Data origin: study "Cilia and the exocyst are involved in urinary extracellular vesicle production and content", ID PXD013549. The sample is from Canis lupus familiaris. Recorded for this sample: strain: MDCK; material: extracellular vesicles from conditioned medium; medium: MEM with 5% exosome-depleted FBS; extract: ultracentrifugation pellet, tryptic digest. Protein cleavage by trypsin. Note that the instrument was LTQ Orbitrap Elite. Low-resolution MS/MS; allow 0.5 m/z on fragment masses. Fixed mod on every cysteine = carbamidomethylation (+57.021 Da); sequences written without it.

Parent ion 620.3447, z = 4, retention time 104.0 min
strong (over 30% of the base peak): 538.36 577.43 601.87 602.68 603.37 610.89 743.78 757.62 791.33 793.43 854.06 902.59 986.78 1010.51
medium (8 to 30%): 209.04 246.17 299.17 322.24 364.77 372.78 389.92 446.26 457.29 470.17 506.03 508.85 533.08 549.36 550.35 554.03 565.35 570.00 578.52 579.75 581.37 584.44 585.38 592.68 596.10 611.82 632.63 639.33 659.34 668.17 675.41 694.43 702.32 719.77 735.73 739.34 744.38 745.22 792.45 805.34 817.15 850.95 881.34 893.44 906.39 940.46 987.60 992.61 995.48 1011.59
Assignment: AHIGKPAPPFQATAVVDGAFKEVK
Probability correct: 0.99
Modifications: none; Calculated mass: 2477.3431 Da; Error: +2.7 ppm; Share of listed intensity explained: 32%; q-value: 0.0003; Protein: Peroxiredoxin-2 (PRDX2, A0A8C0NTH2); Protein positions: 42-65; Residues whose order the peaks leave open: A1-H2, G4-K5, P6-A7, T13-A14, G18-E22, V23-K24
Identified fragments: 757.62: y22(3+), 986.78: y19(2+), 902.59: y17(2+), 743.78: b15(2+), 854.06: y16(2+), 793.43: b16(2+), 209.04: b2, 675.41: b7, 246.17: y2, 694.43: b14(2+), 850.95: b17(2+), 508.85: b10(2+), 893.44: y8, 992.61: y9, 668.17: y13(2+), 632.63: y12(2+), 805.34: y15(2+), 322.24: b3, 389.92: y7(2+)